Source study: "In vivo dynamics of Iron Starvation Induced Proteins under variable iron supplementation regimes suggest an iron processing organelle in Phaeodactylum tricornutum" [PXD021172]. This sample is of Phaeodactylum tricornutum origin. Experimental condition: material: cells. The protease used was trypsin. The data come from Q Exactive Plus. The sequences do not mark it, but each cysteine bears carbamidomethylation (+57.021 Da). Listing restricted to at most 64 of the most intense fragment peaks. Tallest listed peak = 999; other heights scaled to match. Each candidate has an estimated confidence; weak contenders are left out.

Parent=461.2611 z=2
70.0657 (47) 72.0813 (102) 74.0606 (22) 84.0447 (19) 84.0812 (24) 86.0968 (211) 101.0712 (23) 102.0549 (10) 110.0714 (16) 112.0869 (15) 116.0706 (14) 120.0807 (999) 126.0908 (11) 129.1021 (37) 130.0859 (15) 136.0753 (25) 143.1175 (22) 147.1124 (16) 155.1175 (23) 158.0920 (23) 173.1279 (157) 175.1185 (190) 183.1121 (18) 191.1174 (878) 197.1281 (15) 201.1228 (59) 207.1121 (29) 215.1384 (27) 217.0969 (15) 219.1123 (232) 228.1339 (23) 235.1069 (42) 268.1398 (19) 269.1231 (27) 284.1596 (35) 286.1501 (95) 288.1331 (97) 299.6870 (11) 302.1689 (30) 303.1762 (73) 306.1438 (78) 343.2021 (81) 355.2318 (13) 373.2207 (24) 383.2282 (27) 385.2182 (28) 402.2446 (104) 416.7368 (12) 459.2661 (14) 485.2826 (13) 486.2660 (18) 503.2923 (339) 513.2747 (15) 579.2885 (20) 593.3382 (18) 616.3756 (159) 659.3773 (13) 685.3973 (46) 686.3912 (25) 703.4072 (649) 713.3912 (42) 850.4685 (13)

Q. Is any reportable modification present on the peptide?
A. None to report.

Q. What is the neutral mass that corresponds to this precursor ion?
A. With 1.00728 as the proton mass, (m/z − 1.00728) × 2 = 920.508 Da.

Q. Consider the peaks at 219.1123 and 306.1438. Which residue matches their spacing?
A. The interval measures 87.0315 and matches serine (S), residue mass 87.0320.

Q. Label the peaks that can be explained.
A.
mz,ion
72.0813,imm V
74.0606,imm T
84.0447,imm Q-NH3
86.0968,imm L/I
101.0712,imm Q
112.0869,imm R-NH3
120.0807,imm F
158.0920,y1-NH3
173.1279,internal SL-CO
175.1185,y1
183.1121,internal SL-H2O
191.1174,a2
197.1281,internal LT-H2O
201.1228,internal SL
207.1121,internal FS-CO
215.1384,internal LT
217.0969,internal FS-H2O
219.1123,b2
228.1339,internal VQ
235.1069,internal FS
284.1596,internal SLT-H2O
286.1501,y2-NH3
288.1331,b3-H2O
299.6870,y5-H2O 2+
302.1689,internal SLT
303.1762,y2
306.1438,b3
343.2021,y6-H2O 2+
385.2182,y3-NH3
402.2446,y3
416.7368,y7-H2O 2+
485.2826,y4-H2O
486.2660,y4-NH3
503.2923,y4
616.3756,y5
685.3973,y6-H2O
703.4072,y6
850.4685,y7

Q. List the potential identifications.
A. AFSLTVQR
Certainty: 99%

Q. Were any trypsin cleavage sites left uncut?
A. No, none.

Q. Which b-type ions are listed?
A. b2 and b3.

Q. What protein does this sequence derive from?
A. Large ribosomal subunit protein eL24-related N-terminal domain-containing protein (PHATRDRAFT_19152, B7FUP5), residues 38 to 45.

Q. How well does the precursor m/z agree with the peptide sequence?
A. m/z calculated: 461.2613. Resulting error: -0.3 ppm.